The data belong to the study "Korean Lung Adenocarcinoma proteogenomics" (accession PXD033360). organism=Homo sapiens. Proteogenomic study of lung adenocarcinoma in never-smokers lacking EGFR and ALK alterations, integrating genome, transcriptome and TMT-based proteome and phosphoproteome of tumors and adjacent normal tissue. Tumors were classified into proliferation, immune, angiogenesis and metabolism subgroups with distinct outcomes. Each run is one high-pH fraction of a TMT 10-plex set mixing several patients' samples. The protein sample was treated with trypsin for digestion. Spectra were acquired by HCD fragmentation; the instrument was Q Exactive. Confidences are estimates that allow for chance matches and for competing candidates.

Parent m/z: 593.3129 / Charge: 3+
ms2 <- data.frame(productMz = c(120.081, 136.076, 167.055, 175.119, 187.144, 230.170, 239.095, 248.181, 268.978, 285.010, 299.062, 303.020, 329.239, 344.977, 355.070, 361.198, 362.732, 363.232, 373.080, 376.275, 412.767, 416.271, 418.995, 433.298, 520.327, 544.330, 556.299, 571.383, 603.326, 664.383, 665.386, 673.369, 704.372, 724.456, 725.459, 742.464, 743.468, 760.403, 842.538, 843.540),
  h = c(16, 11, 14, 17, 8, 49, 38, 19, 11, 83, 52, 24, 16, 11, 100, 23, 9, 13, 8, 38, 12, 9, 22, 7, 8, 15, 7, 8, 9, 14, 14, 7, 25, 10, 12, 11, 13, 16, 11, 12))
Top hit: (tmt)-VSQTDNSITLEWR, almost certain, 99%
Mods: a TMT 6/10/11-plex tag on the N-terminus
Explained intensity: 22%
Protein: Tenascin (TNC, P24821)
Protein positions: 902-914
Organism: Homo sapiens
Precursor neutral mass: 1776.917 Da
Order taken from the database: T4-D5, N6-I8, L10-E11
Ions assigned: 175.119 y1; 230.170 whole tag; 329.239 b1; 361.198 y2; 416.271 b2; 544.330 b3; 603.326 y4; 704.372 y5; 760.403 b5